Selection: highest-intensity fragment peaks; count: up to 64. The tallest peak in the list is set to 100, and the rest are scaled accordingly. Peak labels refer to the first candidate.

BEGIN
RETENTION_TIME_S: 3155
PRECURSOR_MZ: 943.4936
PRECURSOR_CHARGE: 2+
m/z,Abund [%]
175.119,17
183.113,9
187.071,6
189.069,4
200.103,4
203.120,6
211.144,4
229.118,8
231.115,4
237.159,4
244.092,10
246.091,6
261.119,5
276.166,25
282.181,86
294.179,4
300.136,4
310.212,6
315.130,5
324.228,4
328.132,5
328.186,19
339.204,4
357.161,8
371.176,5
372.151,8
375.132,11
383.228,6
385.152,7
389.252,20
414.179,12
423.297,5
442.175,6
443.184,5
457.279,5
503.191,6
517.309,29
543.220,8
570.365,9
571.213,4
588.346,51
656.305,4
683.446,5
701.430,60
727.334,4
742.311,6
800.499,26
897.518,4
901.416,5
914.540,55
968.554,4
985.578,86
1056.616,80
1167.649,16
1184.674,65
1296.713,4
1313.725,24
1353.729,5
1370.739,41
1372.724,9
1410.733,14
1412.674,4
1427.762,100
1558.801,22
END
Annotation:
* 175.119 = y1
* 276.166 = y2
* 389.252 = y3
* 517.309 = y4
* 588.346 = y5
* 701.430 = y6
* 800.499 = y7
* 914.540 = y8
* 985.578 = y9
* 1056.616 = y10
* 1184.674 = y11
* 1313.725 = y12
* 1370.739 = y13
* 1427.762 = y14
* 1558.801 = y15
* 229.118 = b2
* 328.186 = b3
* 901.416 = b9
* 897.518 = y8-NH3
* 968.554 = y9-NH3
* 1167.649 = y11-NH3
* 1410.733 = y14-NH3
* 187.071 = int(GE)
* 189.069 = int(MG)
* 200.103 = int(QA)
* 203.120 = int(VM-CO)
* 231.115 = int(VM)
* 244.092 = int(GGE)
* 246.091 = int(MGG)
* 315.130 = int(GEQ)
* 372.151 = int(GGEQ)
* 375.132 = int(MGGE)
Top candidate: IS[Formyl]VMGGEQAANVLAQITR (confidence 0.50); [Formyl]-ISVMGGEQAANVLAQITR (confidence 0.40)
Same sequence; the site is what is uncertain.
Protein: Propionyl CoA carboxylase beta subunit (lpg1827, Q5ZUH1)
Location: 442-459
Species: Legionella pneumophila
Neutral mass: 1884.973 Da

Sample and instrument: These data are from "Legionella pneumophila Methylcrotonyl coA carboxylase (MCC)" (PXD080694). Species listed for the study: Legionella pneumophila subsp. pneumophila and Legionella pneumophila subsp. pneumophila str. Philadelphia 1. The sample: strain: Philadelphia 1 (ATCC 33152); extract: StrepXT affinity purification, SDS-PAGE gel band. Cleaved with trypsin. The instrument in this experiment was Orbitrap Exploris 240.